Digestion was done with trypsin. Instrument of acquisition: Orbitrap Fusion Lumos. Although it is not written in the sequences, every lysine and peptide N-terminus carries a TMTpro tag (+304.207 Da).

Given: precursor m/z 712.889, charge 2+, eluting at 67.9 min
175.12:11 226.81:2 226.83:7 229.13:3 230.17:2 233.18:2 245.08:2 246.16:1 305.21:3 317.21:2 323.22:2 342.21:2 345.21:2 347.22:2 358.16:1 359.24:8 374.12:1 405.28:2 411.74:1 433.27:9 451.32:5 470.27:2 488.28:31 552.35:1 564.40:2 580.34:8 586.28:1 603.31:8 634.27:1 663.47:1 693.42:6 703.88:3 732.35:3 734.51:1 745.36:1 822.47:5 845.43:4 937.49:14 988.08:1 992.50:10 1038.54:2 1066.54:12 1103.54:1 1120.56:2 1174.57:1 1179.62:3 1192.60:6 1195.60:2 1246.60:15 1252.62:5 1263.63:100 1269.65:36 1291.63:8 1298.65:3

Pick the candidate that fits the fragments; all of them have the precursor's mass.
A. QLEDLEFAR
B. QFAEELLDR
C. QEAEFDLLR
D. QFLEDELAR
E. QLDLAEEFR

Candidate D, QFLEDELAR. Matches among the b and y ions: 5 for A, 5 for B, 3 for C, 15 for D and 3 for E.

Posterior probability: 99%
Peak annotations: 175.12 is y1; 229.13 is y2-NH3; 246.16 is y2; 305.21 is intact tag; 342.21 is y3-NH3; 358.16 is int LED; 359.24 is y3; 374.12 is int EDE; 405.28 is a1; 433.27 is b1; 470.27 is y4-H2O; 488.28 is y4; 552.35 is a2; 580.34 is b2; 586.28 is y5-NH3; 603.31 is y5; 693.42 is b3; 703.88 is p-H2O++; 732.35 is y6; 822.47 is b4; 845.43 is y7; 937.49 is b5; 992.50 is y8; 1038.54 is a6; 1066.54 is b6; 1179.62 is b7